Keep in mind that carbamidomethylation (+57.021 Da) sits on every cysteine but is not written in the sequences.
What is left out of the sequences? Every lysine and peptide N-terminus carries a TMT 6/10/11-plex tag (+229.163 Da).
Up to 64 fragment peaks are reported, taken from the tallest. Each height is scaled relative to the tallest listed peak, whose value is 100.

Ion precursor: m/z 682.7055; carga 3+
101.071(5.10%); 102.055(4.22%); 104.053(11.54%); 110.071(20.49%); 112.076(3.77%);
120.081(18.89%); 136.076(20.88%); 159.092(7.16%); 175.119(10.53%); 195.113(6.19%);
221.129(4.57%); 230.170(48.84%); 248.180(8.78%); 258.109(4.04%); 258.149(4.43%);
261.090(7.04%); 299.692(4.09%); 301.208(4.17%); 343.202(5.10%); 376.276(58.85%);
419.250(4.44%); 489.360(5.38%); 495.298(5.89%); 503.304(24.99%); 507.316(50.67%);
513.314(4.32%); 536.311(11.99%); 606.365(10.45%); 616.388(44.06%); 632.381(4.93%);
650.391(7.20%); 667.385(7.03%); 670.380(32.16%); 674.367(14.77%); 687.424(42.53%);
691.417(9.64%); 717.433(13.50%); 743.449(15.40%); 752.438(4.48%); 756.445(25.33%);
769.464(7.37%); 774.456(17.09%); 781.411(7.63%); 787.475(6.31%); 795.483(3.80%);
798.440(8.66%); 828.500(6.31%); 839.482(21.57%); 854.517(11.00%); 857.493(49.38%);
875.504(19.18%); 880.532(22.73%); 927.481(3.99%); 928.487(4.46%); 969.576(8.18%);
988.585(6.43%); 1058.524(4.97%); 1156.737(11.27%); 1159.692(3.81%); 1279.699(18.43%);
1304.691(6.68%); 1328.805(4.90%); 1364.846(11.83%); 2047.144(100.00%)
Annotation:
- 376.276: y1
- 507.316: y2
- 857.493: b7-H2O
- 230.170: tag ion
- 616.388: b4
- 687.424: b5
- 670.380: y3
- 756.445: b6-H2O
- 503.304: b3
- 136.076: immonium Y
- 875.504: b7
- 774.456: b6
- 104.053: immonium M
- 798.440: y4
- 781.411: y4-NH3
- 261.090: int. ME
- 988.585: b8
- 101.071: immonium Q
- 1058.524: y6
- 928.487: y5+i
- 102.055: immonium E
- 301.208: b1
- 258.109: int. EQ
- 927.481: y5
Matches:
1) ATTLASTLMEQYMK (prob. 99%)
Precursor mass error: +0.2 ppm | Explained intensity: 53% | Backbone bonds with an ion: 12 of 13 | From protein: Ras GTPase-activating protein 1 (RASA1, P20936) | Order not fixed by the main ion series: none

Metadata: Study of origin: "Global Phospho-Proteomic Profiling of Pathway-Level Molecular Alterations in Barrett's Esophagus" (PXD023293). In terms of species, the sample is from Homo sapiens. Experimental condition: material: esophageal biopsy; multiplexed: Barrett's esophagus, paired adjacent normal and non-Barrett's control biopsies. Peptides were generated by digestion with trypsin. Analysis was carried out on Q Exactive HF-X. Fragments with a clear isotope pattern were recalculated as singly charged ions.